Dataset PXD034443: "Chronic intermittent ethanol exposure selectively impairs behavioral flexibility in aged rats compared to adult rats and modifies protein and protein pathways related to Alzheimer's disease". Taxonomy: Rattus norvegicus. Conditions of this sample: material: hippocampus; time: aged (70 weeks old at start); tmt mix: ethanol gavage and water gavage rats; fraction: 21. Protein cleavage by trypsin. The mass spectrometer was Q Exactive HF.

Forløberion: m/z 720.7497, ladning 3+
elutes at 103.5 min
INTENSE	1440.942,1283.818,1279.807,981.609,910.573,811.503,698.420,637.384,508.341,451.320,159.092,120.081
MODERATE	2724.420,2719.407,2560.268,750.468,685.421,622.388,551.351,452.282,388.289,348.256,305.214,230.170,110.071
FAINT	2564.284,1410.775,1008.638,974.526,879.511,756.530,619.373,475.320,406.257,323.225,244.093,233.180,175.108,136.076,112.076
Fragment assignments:
m/z 451.320: y_1 +K(tmtpro)
m/z 508.341: y_2 +G
m/z 637.384: y_3 +E
m/z 750.468: y_4 +I
m/z 879.511: y_5 +E
m/z 452.282: b_1 +(tmtpro)-F
m/z 551.351: b_2 +V
m/z 698.420: b_3 +F
m/z 811.503: b_4 +I
m/z 910.573: b_5 +V
m/z 981.609: b_6 +A
m/z 1410.775: b_9 +WNE
m/z 619.373: y_3-H2O
m/z 244.093: internal NE
m/z 120.081: immonium F
m/z 159.092: immonium W
m/z 305.214: cleaved tag
Potential peptides:
* (tmtpro)-FVFIVAWNEIEGK(tmtpro)	very high
Formula: C92[13C]14H160N18[15N]4O25
Calculated monoisotopic mass: 2159.2276 Da
Mass error: -0.2 ppm
Bond coverage: 11 of 12
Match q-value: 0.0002
Precursor neutral mass: 2159.227 Da
Order not fixed by the main ion series: W7-N8